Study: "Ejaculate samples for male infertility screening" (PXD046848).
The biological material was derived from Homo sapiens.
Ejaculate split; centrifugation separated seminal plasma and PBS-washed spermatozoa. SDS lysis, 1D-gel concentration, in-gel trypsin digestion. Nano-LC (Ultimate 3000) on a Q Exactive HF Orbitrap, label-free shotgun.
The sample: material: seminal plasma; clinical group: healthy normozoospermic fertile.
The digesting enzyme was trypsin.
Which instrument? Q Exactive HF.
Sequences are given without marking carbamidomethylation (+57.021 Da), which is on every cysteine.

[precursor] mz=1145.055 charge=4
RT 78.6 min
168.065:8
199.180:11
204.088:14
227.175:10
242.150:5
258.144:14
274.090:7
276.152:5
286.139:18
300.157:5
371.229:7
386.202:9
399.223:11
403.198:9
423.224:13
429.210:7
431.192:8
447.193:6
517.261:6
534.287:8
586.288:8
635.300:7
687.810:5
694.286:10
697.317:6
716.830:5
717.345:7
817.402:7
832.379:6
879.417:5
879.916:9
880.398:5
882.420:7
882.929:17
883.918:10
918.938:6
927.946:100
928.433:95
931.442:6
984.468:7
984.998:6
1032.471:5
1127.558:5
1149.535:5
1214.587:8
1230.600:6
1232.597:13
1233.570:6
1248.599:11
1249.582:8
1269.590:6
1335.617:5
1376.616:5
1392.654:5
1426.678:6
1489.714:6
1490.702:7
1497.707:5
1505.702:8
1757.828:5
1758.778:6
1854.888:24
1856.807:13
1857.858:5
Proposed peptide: LIM[+15.9949]YSAHDTTVSGLQMALDVYNGLLPPYASCHLTELYFEK
How sure: high
Elemental formula: C207H314N48O63S3; Cleavages seen: 15 of 39; Precursor neutral mass: 4576.191 Da
Fragment annotation: a2 at 199.180; b2 at 227.175; int(LQ) at 242.150; y2-H2O at 258.144; y2 at 276.152; int(ALD) at 300.157; int(SGLQ) at 386.202; int(ALDV) at 399.223; y3 at 423.224; y4 at 586.288; b13-H2O 2+ at 687.810; b15 2+ at 817.402; y14 2+ at 879.417; y14 2+ iso1 at 879.916; b16 2+ at 882.929; y15-H2O 2+ at 918.938; y15 2+ at 927.946; y16 2+ at 984.468; b10 at 1149.535; b11-H2O at 1230.600; b11 at 1248.599; b12 at 1335.617; b13 at 1392.654; y11 at 1426.678; y12 at 1497.707; y14 at 1757.828; y15 at 1854.888